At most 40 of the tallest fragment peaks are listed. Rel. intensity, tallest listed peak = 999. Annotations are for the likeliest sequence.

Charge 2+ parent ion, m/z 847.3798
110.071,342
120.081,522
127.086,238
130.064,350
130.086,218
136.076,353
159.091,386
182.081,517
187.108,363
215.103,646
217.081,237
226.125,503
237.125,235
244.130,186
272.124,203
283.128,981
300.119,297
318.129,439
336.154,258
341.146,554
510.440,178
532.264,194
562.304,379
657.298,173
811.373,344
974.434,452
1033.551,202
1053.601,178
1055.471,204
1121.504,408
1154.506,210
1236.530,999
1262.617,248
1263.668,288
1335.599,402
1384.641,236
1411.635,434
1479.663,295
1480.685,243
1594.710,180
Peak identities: y1 +Y (182.081), y2 +T (283.128), y6 (811.373), y7 +Y (974.434), y8 +F (1121.504), y9 +D (1236.530), y10 +V (1335.599), y12 +GS (1479.663), b2 +VD (215.103), b3 +G (272.124), b10 (1154.506), b12 +WA (1411.635), y3-H2O (336.154), b4-H2O (341.146), a2 (187.108), a3 (244.130), immonium F (120.081), immonium Y (136.076), immonium W (159.091)
Candidate: VDGSVDFYRDWATY (99%)
Modified residues: none
Elemental formula: C78H104N18O25
Precursor mass error: +1.8 ppm
Intensity explained: 60%
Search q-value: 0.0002
Protein match: Ficolin-2 (FCN2, Q15485)
Taxon: Homo sapiens
Order not shown by the fragments: V1-D2, R9-D10, W11-A12

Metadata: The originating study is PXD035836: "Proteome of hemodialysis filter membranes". Sample species: Homo sapiens. Experimental condition: material: hemodialysis membrane eluate; clinical group: end stage renal disease; treatment: hemodialysis; extract: chaotropic buffer elution; time: day 9; method: Orbitrap Exploris 480 with FAIMS. Enzyme: trypsin. Peptides were fragmented with HCD.